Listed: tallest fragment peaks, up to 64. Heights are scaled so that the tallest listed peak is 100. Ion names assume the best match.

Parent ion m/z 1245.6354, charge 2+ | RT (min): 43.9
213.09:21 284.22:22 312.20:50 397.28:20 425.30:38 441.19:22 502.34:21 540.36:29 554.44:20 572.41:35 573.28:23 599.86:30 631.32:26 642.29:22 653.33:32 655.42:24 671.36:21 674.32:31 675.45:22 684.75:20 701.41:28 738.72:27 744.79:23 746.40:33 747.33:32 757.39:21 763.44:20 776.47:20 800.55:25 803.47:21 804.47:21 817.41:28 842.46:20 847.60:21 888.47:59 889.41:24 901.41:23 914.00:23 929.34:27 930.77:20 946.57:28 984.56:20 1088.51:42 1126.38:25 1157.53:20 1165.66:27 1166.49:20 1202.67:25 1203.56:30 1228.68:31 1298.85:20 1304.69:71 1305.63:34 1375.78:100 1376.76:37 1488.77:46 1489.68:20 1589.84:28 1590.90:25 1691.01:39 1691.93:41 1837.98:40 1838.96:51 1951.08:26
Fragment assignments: y4 at 502.34, y5 at 631.32, y6 at 746.40, y7 at 817.41, y8 at 888.47, y10 at 1088.51, y11 at 1203.56, y12 at 1304.69, y13 at 1375.78, y14 at 1488.77, y15 at 1589.84, y16 at 1691.01, y17 at 1837.98, y18 at 1951.08, b4 at 441.19, b5 at 540.36, b6 at 653.33, b7 at 800.55, b8 at 901.41, b9-H2O at 984.56, y8 isotope at 889.41, y12 isotope at 1305.63, y13 isotope at 1376.76, y14 isotope at 1489.68, y15 isotope at 1590.90, y16 isotope at 1691.93, y17 isotope at 1838.96
ID: VEPDVIFTTLATDTVAADELQNK
Conf.: 0.99
Molecular formula: C109H176N26O40
Error: +1.0 ppm
Explained intensity: 51%
Measured neutral mass: 2489.256 Da

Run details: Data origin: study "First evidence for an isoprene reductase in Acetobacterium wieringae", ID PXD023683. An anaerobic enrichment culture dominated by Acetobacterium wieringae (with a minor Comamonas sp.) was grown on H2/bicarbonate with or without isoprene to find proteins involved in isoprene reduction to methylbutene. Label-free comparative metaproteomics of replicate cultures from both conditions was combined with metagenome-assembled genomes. Experimental condition: organism: enrichment culture (Acetobacterium wieringae and Comamonas sp.); material: cells; medium: H2/bicarbonate minimal medium; treatment: no isoprene; time: 10 days. Digestion of the proteins employed trypsin. The fragmentation method was HCD, and the measurements were made on Orbitrap Fusion Lumos. Expect fragment mass errors of up to 0.5 m/z.